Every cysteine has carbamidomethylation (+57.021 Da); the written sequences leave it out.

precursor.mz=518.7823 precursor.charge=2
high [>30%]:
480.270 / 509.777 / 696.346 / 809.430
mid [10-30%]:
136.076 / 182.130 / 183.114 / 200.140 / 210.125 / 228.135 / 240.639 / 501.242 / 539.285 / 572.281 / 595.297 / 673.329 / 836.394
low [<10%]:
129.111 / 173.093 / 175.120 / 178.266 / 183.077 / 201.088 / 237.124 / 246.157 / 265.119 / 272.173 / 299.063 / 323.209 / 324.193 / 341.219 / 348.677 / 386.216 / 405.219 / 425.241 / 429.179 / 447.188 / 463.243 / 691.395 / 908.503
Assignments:
y1	175.120
y2	246.157
y4	480.270
y4++	240.639
y5	595.297
y6	696.346
y6++	348.677
y7	809.430
y7++	405.219
y8	908.503
b2	228.135
b3	341.219
y4-NH3	463.243
b2-H2O	210.125
b3-H2O	323.209
b3-NH3	324.193
b4-NH3	425.241
b5-H2O	539.285
a2	200.140
precursor-H2O++	509.777
Matches:
- QVITDPHAR: 0.99
Molecular formula: C44H73N15O14
Theoretical neutral mass: 1035.5461 Da
Precursor mass error: +3.8 ppm
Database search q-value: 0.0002
Organism: Rhizobium etli
Residues whose order the peaks leave open: P6-H7
Likely co-fragmented peptide: EAYTADNPR/2 at m/z 518.74, with b2 201.088, y2 272.173, y3 386.216, y4 501.242, y5 572.281, y6 673.329, y7 836.394

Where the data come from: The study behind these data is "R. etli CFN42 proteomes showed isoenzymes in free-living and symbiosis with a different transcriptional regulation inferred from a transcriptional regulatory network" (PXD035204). The specimen is from Rhizobium etli CFN 42. Recorded for this sample: strain: CFN42; material: bacteroids from root nodules; setting: symbiosis with Phaseolus vulgaris; time: 18 days post-inoculation. Digested with trypsin. MS/MS on LTQ, fragmentation by HCD.